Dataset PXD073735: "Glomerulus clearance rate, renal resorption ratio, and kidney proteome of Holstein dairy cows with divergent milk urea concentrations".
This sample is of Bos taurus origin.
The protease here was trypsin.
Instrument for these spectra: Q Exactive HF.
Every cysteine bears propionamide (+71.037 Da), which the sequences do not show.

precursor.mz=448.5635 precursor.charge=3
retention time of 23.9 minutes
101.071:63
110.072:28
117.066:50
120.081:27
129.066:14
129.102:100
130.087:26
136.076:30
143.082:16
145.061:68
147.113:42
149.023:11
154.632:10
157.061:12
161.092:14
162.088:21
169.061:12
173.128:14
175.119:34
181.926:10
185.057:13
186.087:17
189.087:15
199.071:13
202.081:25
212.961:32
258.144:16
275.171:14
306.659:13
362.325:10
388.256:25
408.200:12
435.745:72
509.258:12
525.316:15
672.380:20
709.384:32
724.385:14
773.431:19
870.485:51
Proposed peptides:
* SGQSNPTFHLQK (prob. 0.99)
Mods: none
Chemical formula: C58H90N18O19
Calculated monoisotopic mass: 1342.6630 Da
Mass error: +4.2 ppm
Share of listed intensity explained: 65%
Bonds covered: 8 of 11
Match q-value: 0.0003
Protein's organism: Bos taurus
Measured neutral mass: 1342.669 Da
Fragment matches:
* 101.071 = imm Q
* 110.072 = imm H
* 117.066 = a2
* 120.081 = imm F
* 129.102 = y1-H2O
* 130.087 = y1-NH3
* 145.061 = b2
* 147.113 = y1
* 186.087 = internal GQ
* 202.081 = internal SN
* 258.144 = y2-NH3
* 275.171 = y2
* 388.256 = y3
* 435.745 = y7 2+
* 525.316 = y4
* 672.380 = y5
* 773.431 = y6
* 870.485 = y7